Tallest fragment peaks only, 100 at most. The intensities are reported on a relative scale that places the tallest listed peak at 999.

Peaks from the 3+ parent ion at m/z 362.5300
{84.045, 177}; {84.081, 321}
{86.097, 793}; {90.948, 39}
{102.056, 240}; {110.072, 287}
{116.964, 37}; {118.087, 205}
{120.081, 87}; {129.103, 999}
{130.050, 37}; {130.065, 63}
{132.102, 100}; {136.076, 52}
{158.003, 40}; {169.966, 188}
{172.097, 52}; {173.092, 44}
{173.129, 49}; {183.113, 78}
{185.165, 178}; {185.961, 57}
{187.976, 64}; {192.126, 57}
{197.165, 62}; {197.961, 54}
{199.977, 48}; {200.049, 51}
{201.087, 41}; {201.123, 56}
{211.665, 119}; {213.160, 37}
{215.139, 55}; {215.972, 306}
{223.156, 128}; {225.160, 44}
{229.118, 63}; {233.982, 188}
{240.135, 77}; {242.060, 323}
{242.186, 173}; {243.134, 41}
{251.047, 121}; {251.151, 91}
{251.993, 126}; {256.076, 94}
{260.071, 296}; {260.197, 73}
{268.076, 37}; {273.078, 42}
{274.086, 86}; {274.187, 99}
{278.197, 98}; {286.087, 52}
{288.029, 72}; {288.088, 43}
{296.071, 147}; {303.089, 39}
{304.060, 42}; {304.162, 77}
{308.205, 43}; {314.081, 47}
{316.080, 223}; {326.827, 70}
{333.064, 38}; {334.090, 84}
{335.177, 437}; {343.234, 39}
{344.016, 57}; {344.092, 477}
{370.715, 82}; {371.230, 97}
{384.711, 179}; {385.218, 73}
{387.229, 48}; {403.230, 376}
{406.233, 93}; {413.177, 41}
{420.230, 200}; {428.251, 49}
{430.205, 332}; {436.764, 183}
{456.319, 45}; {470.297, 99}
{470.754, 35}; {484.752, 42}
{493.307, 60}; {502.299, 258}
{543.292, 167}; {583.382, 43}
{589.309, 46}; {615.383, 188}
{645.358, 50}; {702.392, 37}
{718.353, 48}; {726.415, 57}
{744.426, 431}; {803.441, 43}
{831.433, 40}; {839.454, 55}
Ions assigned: 118.09 [y1 +V]; 251.15 [b2 +HL]; 335.18 [b5²⁺ +FRD]; 384.71 [b6²⁺ +V]; 839.45 [b7 +A]; 420.23 [b7²⁺]; 484.75 [b8²⁺ +E]; 229.12 [y2-H2O]; 223.16 [a2]; 543.29 [prec²⁺]; 84.05 [immonium E-H2O]; 86.10 [immonium L/I]; 102.06 [immonium E]; 110.07 [immonium H]; 120.08 [immonium F]
ID: HLFRDVAEV
Assignment confidence: almost certain, 98%
Mods: none | Formula: C49H76N14O14 | Precursor error: +1.5 ppm | Cleavages seen: 5 of 8 | Source protein: Adenine DNA glycosylase (MUTYH, Q9UIF7) | Protein positions: 82-90 | Taxon: Homo sapiens | Observed mass: 1084.568 Da | Order not shown by the fragments: H1-L2, F3-D5

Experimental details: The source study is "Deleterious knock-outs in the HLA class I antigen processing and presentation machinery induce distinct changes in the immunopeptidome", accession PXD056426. Species of origin: Homo sapiens. Conditions of this sample: strain: HAP1; material: cultured cells; extract: HLA class I immunopeptides (W6/32 immunoprecipitation). The peptides were measured without protease digestion. The measurements used Q Exactive HF as the mass spectrometer and HCD for fragmentation.